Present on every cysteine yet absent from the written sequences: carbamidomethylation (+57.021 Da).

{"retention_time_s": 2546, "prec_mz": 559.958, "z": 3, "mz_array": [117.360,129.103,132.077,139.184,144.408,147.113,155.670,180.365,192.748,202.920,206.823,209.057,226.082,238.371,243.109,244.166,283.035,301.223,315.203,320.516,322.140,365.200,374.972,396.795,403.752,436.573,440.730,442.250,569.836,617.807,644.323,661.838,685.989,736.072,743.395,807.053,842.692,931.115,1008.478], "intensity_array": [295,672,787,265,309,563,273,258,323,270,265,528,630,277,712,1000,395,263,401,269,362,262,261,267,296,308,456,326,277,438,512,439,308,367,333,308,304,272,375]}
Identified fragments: y2 = 244.166, b2 = 243.109, y1-H2O = 129.103, b2-NH3 = 226.082, y1 = 147.113, y6 = 644.323, y8++ = 440.730, y13++ = 661.838, y12-NH3++ = 617.807, y3 = 315.203, y7 = 743.395
Interpretation: NQIAQSGVHVDVDAPK
Chance of being right: 99%
Lower-ranked matches: none in contention
Chemical formula: C71H116N22O25
Matched intensity: 40%
Cleavages seen: 8 of 15
From protein: Keratin 18a, tandem duplicate 1 (LOC115585319, A0A671U6B7)
Protein positions: 227-242
Organism: Sparus aurata
Neutral mass: 1676.852 Da

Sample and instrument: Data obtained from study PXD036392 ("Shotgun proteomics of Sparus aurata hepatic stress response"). Organism: Sparus aurata. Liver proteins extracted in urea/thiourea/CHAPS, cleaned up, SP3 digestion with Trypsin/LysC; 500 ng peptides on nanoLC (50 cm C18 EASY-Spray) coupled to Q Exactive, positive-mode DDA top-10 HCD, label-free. Sample conditions: material: liver; trial: overcrowding; time: 54 days. Protein cleavage by trypsin. Tandem mass spectra were obtained on Q Exactive.